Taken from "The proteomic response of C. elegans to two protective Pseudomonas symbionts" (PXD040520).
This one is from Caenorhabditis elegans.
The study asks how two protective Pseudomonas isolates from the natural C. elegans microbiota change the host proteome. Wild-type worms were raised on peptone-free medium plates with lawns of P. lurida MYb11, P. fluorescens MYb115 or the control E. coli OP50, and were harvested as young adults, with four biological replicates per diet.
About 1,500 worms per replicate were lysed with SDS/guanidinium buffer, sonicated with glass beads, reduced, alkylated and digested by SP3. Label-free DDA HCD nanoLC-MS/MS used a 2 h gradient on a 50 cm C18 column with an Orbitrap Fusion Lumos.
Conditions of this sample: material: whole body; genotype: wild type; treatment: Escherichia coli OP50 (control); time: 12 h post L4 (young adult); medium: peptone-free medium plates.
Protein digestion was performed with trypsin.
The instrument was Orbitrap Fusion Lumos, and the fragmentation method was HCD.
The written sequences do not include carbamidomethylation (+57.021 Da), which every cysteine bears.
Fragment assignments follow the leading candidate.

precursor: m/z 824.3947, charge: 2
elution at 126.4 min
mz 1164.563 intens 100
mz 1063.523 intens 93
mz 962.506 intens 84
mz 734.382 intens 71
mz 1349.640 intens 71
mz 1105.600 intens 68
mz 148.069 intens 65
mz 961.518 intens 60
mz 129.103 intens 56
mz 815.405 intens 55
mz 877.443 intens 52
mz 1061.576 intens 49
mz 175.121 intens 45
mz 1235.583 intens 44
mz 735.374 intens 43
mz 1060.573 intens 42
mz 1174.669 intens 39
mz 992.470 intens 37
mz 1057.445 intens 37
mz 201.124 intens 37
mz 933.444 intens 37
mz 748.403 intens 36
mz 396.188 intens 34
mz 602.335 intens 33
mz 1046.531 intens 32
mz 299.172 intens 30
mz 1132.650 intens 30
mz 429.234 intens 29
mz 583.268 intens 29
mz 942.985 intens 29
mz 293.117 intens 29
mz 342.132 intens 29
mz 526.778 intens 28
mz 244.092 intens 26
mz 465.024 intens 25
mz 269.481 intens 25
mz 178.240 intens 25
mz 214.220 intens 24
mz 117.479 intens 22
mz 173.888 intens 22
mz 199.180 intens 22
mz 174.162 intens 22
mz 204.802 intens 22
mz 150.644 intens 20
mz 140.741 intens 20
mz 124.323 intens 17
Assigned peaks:
175.121: y1 +R
748.403: y6
877.443: y7 +E
992.470: y8 +D
1063.523: y9 +A
1164.563: y10 +T
1235.583: y11 +A
1349.640: y12 +N
299.172: b3 +QGL
396.188: b4-NH3
815.405: precursor-H2O^2
Possible peptides:
1) QGLNATADEIMESIR | highly likely, 90%
Intensity explained: 32%
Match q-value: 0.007
Neutral mass: 1646.775 Da
Order not fixed by the main ion series: Q1-L3, I10-I14